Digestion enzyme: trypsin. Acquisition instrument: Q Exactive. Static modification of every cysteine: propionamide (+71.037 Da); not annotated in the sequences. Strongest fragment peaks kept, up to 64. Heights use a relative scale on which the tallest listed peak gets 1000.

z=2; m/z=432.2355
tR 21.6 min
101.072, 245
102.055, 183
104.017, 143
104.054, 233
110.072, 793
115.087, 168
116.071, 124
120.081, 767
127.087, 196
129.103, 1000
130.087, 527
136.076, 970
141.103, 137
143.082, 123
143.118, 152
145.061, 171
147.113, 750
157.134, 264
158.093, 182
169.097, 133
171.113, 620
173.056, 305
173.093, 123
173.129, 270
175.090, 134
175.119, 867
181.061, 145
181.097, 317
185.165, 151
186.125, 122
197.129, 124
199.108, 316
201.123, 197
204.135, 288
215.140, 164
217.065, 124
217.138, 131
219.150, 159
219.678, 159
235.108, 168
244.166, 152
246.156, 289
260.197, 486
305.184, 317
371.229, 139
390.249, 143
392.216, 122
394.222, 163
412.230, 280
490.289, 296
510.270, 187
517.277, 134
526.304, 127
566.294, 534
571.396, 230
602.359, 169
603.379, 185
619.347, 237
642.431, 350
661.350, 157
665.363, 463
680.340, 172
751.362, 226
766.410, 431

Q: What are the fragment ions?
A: Imm-F 120.081; y1-H2O 129.103; y1-NH3 130.087; y1 147.113; a2 171.113; b2-H2O 181.097; y2-H2O 186.125; b2 199.108; y2 204.135; y3 305.184; y6 566.294; y7 665.363; y8 766.410

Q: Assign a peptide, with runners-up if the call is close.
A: PTVGGFTGK
Estimated confidence: almost certain

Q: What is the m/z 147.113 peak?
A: What appears at m/z 147.113 is y1, namely the last residue (K), charge 1+.

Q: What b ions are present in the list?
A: b2.

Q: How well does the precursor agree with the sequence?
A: Theory gives m/z 432.2347; the error is then +1.8 ppm.